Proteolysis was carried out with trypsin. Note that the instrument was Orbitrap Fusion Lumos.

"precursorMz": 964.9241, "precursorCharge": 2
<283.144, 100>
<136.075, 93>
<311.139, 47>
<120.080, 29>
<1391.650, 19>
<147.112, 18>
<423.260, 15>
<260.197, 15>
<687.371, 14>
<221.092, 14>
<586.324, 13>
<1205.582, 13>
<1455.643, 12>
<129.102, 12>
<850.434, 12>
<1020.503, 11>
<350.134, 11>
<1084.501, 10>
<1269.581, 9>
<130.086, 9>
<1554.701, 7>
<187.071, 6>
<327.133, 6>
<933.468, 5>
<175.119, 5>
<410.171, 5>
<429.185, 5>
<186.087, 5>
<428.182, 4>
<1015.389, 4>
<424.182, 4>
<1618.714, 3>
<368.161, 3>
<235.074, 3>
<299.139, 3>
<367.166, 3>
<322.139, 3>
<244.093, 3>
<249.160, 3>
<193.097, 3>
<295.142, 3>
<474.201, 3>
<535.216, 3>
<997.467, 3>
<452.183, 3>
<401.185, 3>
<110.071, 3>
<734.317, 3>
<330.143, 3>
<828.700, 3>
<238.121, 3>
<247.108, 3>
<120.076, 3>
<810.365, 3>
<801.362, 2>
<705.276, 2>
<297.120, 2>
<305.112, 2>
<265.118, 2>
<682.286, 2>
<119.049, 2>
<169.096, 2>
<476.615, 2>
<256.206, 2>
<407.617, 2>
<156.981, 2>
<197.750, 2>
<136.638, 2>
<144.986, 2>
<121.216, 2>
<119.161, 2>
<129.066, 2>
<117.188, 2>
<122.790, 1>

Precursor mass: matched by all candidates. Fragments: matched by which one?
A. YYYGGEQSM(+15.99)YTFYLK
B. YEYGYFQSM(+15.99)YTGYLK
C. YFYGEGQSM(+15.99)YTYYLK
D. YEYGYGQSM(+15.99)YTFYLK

The answer is YFYGEGQSM(+15.99)YTYYLK, option C.

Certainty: high
Fragment ions:
147.112 → y(1)
260.197 → y(2)
423.260 → y(3)
586.324 → y(4)
687.371 → y(5)
850.434 → y(6)
997.467 → y(7)
1084.501 → y(8)
1269.581 → y(10)
1455.643 → y(12)
1618.714 → y(13)
311.139 → b(2)
474.201 → b(3)
129.102 → y(1)-18
130.086 → y(1)-17
933.468 → y(7)-64
1020.503 → y(8)-64
1205.582 → y(10)-64
1391.650 → y(12)-64
1554.701 → y(13)-64
283.144 → a(2)
186.087 → int. GQ
187.071 → int. GE
193.097 → int. YG-28
221.092 → int. YG
235.074 → int. SM(+15.99)
244.093 → int. GEG
247.108 → int. YT-18
265.118 → int. YT
299.139 → int. YY-28
327.133 → int. YY
350.134 → int. YGE
368.161 → int. FYG
410.171 → int. YTY-18
428.182 → int. YTY
120.080 → Imm-F
136.075 → Imm-Y